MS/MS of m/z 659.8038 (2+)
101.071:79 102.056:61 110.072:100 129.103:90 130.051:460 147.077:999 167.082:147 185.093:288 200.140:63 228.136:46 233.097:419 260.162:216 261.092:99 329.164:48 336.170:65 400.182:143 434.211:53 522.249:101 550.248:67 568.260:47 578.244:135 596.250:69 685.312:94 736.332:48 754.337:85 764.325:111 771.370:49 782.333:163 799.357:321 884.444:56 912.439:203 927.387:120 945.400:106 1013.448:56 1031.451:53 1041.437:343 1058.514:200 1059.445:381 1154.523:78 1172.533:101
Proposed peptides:
1. EMPTHWYNIQ: 99%
Mods: none | Formula: C60H83N15O17S | Calculated mass: 1317.5812 Da | Explained intensity: 80% | Order not fixed by the main ion series: E1-M2, P3-H5
Explained peaks:
  147.077 y1
  130.051 y1-NH3
  233.097 a2
  1059.445 b8
  1041.437 b8-H2O
  799.357 internal-PTHWYN
  260.162 y2
  1058.514 y8
  782.333 b6
  578.244 b5-H2O
  927.387 b7-H2O
  764.325 b6-H2O
  945.400 b7
  1172.533 b9
  522.249 internal-PTHW
  110.072 imm. H
  261.092 b2
  685.312 internal-PTHWY
  754.337 a6
  101.071 imm. Q
  1154.523 b9-H2O
  596.250 b5
  336.170 internal-PTH
  200.140 internal-NI-CO
  102.056 a1
  1031.451 a8
  568.260 a5
  228.136 internal-NI

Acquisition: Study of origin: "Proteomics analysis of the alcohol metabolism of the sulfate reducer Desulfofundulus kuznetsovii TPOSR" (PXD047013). Sample origin: Desulfofundulus sp. TPOSR. Recorded for this sample: strain: TPOSR (DSM 110707); genome: GCF_011393055.1; material: cells; time: mid-exponential phase. The enzyme used for digestion was trypsin. Which instrument and fragmentation? Orbitrap Exploris 480 and HCD.